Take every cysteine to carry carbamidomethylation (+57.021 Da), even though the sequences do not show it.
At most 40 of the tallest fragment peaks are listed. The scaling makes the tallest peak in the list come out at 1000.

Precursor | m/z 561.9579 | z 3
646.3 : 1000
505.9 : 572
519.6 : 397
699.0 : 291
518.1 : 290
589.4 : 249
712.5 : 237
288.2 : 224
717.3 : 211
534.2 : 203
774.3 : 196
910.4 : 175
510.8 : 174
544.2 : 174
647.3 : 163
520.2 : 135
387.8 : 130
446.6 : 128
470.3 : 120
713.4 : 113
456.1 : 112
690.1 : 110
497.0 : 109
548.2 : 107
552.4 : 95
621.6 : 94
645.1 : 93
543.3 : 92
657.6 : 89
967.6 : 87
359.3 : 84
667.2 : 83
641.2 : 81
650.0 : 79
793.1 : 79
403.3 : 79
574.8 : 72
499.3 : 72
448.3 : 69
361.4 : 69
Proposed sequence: LFVHGLGWGAGADDLR
Confidence: confident, 99%
Close rivals: none in contention
Chemical formula: C77H114N22O21
Theoretical neutral mass: 1682.8529 Da
Cleavages seen: 9 of 15
Source protein: Os04g0636900 protein (Os04g0636900, Q0J9Q1)
Species: Oryza sativa
Precursor neutral mass: 1682.852 Da
Assignments: y(2) at 288.2; y(7)²⁺ at 359.3; y(8)²⁺ at 387.8; y(3) at 403.3; b(8)²⁺ at 456.1; b(10)-H2O²⁺ at 510.8; y(4) at 518.1; b(10)²⁺ at 519.6; b(11)²⁺ at 548.2; b(12)-H2O²⁺ at 574.8; y(5) at 589.4; b(13)²⁺ at 641.2; y(6) at 646.3; y(6)+i at 647.3; b(6) at 667.2; b(14)²⁺ at 699.0; y(14)²⁺ at 712.5; y(7) at 717.3; y(8) at 774.3; b(8) at 910.4; b(9) at 967.6

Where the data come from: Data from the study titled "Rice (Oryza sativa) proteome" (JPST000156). Source organism: Oryza sativa. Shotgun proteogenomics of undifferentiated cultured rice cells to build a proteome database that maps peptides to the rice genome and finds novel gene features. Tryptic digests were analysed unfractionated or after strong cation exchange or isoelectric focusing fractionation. Recorded for this sample: material: undifferentiated cultured cells; extract: tryptic digest. The protein sample was treated with trypsin for digestion. Acquired on LTQ Orbitrap. MS2 resolution: low (0.5 m/z tolerance).